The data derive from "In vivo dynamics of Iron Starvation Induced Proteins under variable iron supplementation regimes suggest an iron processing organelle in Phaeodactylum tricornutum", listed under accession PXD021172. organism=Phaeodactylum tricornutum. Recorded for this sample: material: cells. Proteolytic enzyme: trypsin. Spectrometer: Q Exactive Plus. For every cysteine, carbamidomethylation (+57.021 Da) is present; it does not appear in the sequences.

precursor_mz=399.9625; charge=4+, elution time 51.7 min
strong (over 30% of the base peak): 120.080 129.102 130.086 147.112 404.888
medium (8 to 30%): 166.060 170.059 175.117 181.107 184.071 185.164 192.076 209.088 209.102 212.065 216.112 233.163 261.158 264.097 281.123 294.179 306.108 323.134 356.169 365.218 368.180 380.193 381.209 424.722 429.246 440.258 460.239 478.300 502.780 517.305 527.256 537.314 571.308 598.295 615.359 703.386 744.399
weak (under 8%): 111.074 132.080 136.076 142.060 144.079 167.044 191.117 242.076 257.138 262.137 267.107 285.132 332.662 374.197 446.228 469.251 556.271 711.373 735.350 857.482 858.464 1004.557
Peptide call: NNGVAHFLEHLAFK
Estimated probability: 99%
Formula: C74H109N21O19 | Monoisotopic mass: 1595.8209 Da | Precursor error: +0.0 ppm | Share of listed intensity explained: 63% | Cleavages seen: 10 of 13 | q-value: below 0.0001 | Order not fixed by the main ion series: N1-V4
Matched peaks:
120.08: Imm-F
129.10: y1-H2O+
130.09: y1-NH3+
147.11: y1+
181.11: AH-CO internal
209.10: AH internal
212.07: b2-NH3+
233.16: FL-CO internal
257.14: HF-CO internal
261.16: FL internal
267.11: EH internal
285.13: HF internal
294.18: y2+
356.17: AHF internal
365.22: y3+
380.19: LEH internal
381.21: y9+++
404.89: y10+++
429.25: y7++
469.25: AHFL internal
478.30: y4+
502.78: y8++
527.26: HFLE internal
571.31: y9++
615.36: y5+
744.40: y6+
857.48: y7+
1004.56: y8+